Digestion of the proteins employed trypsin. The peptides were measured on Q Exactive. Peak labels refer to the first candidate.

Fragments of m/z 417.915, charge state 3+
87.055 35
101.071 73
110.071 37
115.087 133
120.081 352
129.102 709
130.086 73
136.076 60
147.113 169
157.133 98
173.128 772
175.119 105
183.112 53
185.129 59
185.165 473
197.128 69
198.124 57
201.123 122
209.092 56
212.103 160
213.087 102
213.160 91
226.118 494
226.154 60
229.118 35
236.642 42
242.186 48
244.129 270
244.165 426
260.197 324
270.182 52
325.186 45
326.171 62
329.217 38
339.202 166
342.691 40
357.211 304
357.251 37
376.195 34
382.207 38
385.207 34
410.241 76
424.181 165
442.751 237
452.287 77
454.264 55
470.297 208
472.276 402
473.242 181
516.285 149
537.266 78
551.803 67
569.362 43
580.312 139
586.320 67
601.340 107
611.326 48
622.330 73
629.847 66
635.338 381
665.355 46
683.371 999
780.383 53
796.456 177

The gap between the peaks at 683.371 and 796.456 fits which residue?
A difference of 113.085 is observed; it matches leucine or isoleucine (L/I), residue mass 113.084.

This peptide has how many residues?
The peptide is 11 residues long.

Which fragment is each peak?
147.113 (y1 +K); 260.197 (y2 +L); 472.276 (y4 +PD); 236.642 (y4++); 586.320 (y5 +N); 683.371 (y6 +P); 796.456 (y7 +I); 213.160 (b2 +VL); 569.362 (b5 +DKI); 129.102 (y1-H2O); 130.086 (y1-NH3); 242.186 (y2-H2O); 357.211 (y3-H2O); 454.264 (y4-H2O); 665.355 (y6-H2O); 185.165 (a2); 325.186 (internal IPN); 326.171 (internal PDL); 424.181 (internal PNPD); 470.297 (internal LDKI); 537.266 (internal PNPDL); 87.055 (imm. N)

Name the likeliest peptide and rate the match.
{"VLDKIPNPDLK": "near certain"}

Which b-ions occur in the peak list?
b2 and b5.